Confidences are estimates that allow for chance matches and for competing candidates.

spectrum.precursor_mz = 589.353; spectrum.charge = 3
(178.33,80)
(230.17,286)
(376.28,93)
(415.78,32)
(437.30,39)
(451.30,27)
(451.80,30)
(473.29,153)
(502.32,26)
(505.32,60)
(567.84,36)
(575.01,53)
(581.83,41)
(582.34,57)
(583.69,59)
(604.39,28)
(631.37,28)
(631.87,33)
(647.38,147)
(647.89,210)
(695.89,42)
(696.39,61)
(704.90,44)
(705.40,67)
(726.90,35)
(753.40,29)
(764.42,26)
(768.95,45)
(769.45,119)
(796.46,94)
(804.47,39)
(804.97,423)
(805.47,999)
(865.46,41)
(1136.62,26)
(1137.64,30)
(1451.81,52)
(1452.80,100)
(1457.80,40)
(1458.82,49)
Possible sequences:
* K[+229.1629]DK[+229.1629]ATC[+57.0215]VEK[+229.1629] (favoured)
* [+229.1629]-KDK[+229.1629]ATC[+57.0215]VEK[+229.1629] (outside chance)
Protein: Serotransferrin (TF, Q29443); Residues: 617-625; Precursor neutral mass: 1765.037 Da
Peaks accounted for, assuming the first:
| m/z | ion |
|---|---|
| 376.28 | y1 |
| 505.32 | y2 |
| 604.39 | y3 |
| 764.42 | y4 |
| 865.46 | y5 |
| 647.38 | y7²⁺ |
| 704.90 | y8²⁺ |
| 473.29 | b2 |
| 415.78 | b3²⁺ |
| 451.30 | b4²⁺ |
| 581.83 | b6²⁺ |
| 631.37 | b7²⁺ |
| 695.89 | b8²⁺ |
| 696.39 | y8-NH3²⁺ |
| 230.17 | whole tag |
| 451.80 | b4²⁺+i |
| 582.34 | b6²⁺+i |
| 631.87 | b7²⁺+i |
| 647.89 | y7²⁺+i |
| 705.40 | y8²⁺+i |

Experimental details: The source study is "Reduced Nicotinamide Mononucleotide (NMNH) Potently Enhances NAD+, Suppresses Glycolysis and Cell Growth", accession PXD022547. This one is from Homo sapiens. Recorded for this sample: material: cultured cells. Protein digestion was performed with trypsin. Instrument: Orbitrap Fusion Lumos; fragmentation: HCD.